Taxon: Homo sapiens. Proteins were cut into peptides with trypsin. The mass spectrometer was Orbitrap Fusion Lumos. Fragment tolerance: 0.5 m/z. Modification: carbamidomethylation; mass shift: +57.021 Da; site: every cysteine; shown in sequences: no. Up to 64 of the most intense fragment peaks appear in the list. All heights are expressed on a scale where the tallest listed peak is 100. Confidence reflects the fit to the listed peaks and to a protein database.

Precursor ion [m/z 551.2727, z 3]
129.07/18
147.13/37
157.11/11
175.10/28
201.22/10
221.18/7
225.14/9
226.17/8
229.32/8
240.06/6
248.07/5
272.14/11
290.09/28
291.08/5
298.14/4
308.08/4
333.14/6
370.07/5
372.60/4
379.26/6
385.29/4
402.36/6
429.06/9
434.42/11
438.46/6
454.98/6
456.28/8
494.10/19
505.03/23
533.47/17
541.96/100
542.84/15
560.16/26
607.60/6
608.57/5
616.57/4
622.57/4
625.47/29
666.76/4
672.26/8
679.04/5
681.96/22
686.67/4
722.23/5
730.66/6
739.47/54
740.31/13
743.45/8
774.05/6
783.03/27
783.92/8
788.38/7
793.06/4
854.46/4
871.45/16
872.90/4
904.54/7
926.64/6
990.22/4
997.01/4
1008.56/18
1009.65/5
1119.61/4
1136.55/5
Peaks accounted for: 147.13 (y1), 333.14 (y3), 434.42 (y4), 672.26 (y6), 743.45 (y7), 871.45 (y8), 1008.56 (y9), 505.03 (y9++), 1136.55 (y10), 625.47 (y11++), 681.96 (y12++), 739.47 (y13++), 783.03 (y14++), 175.10 (b2), 290.09 (b3), 129.07 (y1-H2O), 854.46 (y8-NH3), 157.11 (b2-H2O), 272.14 (b3-H2O), 385.29 (b4-H2O), 1009.65 (y9 iso1)
Hits: {"SSDLIQHQATHTGEK": "99%"}
PTMs: none; Theoretical neutral mass: 1650.7962 Da; Precursor error: +0.1 ppm; Share of listed intensity explained: 48%; Bonds covered: 12 of 14; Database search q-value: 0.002; Protein match: Zinc finger protein 629 (ZNF629, Q9UEG4); Protein positions: 274-288; Species: Homo sapiens